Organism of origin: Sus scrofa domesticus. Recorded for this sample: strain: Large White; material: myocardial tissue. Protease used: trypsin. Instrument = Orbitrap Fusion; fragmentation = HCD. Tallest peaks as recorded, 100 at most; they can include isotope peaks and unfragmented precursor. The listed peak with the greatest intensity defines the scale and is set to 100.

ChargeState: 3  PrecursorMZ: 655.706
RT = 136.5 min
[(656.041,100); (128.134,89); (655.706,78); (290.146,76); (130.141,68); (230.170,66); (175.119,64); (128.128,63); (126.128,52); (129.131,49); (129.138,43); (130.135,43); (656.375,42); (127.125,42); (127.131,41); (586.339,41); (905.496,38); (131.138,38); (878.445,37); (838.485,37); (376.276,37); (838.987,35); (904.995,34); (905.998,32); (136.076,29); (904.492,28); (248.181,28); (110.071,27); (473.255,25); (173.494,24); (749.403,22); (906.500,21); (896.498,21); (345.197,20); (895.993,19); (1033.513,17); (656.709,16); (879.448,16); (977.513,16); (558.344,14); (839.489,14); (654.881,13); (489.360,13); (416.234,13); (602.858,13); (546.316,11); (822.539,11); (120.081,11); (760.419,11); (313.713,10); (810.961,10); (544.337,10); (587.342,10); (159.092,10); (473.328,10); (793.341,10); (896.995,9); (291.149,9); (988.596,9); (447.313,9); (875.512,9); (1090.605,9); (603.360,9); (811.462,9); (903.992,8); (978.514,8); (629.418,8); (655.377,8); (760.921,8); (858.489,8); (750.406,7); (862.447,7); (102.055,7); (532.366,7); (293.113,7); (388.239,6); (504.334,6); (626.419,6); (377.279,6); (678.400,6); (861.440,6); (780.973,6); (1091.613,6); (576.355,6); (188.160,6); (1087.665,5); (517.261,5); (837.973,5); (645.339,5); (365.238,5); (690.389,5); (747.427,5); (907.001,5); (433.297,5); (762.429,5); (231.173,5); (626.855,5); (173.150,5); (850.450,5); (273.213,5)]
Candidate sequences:
#1 (tmt)-DAGIYEVILK(tmt)DDR, confident, 99%
Modifications: a TMT 6/10/11-plex tag on the N-terminus and a TMT 6/10/11-plex tag on K10; Calculated mass: 1964.0984 Da; Matched intensity: 73%; Backbone bonds with an ion: 12 of 12; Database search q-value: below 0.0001; Precursor neutral mass: 1964.096 Da; Residues whose order the peaks leave open: none
Fragment ions: imm(E) 102.06, tag reporter 126.13, tag reporter 127.13, tag reporter 127.13, tag reporter 128.13, tag reporter 128.13, tag reporter 129.13, tag reporter 129.14, tag reporter 130.14, tag reporter 130.14, tag reporter 131.14, imm(Y) 136.08, y1 175.12, tag ion 230.17, tag ion iso1 231.17, y2 290.15, y2 iso1 291.15, internal YE 293.11, b1 345.20, a2 388.24, b2 416.23, b3 473.26, y7 2+ 544.34, a4 558.34, b4 586.34, b4 iso1 587.34, parent 3+ 655.71, parent 3+ iso1 656.04, parent 3+ iso2 656.38, parent 3+ iso3 656.71, y9 2+ 690.39, b5 749.40, b5 iso1 750.41, y4 762.43, b10 2+ 780.97, y12 2+ 810.96, y12 2+ iso1 811.46, b11 2+ 838.49, b11 2+ iso1 838.99, b11 2+ iso2 839.49, a6 850.45, y5-NH3 858.49, y5 875.51, b6 878.45, b6 iso1 879.45, b12 2+ 895.99, b12 2+ iso1 896.50, b12 2+ iso2 897.00, b7 977.51, b7 iso1 978.51, y6 988.60, y7 1087.67, b8 1090.61, b8 iso1 1091.61